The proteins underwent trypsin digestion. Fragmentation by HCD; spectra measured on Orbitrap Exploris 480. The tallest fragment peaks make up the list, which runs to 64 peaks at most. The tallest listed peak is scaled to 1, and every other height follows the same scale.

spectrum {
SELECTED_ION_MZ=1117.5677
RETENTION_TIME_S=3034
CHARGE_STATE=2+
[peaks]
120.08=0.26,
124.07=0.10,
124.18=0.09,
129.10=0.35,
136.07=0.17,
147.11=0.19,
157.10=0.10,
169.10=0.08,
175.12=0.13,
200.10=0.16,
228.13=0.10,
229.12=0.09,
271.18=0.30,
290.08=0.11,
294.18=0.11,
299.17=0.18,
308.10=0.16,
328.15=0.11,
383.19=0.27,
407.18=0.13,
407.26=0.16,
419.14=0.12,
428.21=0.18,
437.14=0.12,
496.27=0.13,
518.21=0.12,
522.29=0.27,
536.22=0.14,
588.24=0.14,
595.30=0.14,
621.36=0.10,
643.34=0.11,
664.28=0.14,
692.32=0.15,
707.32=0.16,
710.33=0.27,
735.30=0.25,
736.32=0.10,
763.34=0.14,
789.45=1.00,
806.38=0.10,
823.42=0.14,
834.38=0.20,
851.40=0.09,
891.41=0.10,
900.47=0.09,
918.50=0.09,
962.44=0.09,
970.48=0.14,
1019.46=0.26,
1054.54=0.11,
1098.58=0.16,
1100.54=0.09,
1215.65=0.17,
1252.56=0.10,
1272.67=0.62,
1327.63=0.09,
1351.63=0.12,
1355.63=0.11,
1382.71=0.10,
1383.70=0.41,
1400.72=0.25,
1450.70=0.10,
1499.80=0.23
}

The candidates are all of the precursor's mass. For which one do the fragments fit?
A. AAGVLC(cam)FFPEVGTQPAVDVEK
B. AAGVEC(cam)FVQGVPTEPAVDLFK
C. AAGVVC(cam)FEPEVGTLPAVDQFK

B, AAGVEC(cam)FVQGVPTEPAVDLFK. Looking at matched b and y ions, we get 3 for A, 19 for B and 6 for C.

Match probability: 0.99
Explained peaks: y1+ (147.11), y2+ (294.18), y3+ (407.26), y4+ (522.29), y5+ (621.36), y7+ (789.45), y8+ (918.50), y11+ (1215.65), y12+ (1272.67), y13+ (1400.72), y14+ (1499.80), b3+ (200.10), b4+ (299.17), b5+ (428.21), b6+ (588.24), b7+ (735.30), b8+ (834.38), b9+ (962.44), b10+ (1019.46), y1-H2O+ (129.10), y8-H2O+ (900.47), y10-H2O+ (1098.58), y13-H2O+ (1382.71), y13-NH3+ (1383.70), b11-H2O+ (1100.54), a4+ (271.18), a7+ (707.32), a8+ (806.38), internal-GV (157.10), internal-PA (169.10), internal-VQ (228.13), internal-VE (229.12), internal-EC(cam) (290.08), internal-C(cam)F (308.10), internal-PTE (328.15), internal-PAVD (383.19), internal-C(cam)FV (407.18), internal-EC(cam)F-H2O (419.14), internal-EC(cam)F (437.14), internal-PAVDL (496.27), internal-VEC(cam)F (536.22), internal-PTEPAV (595.30), F immonium (120.08)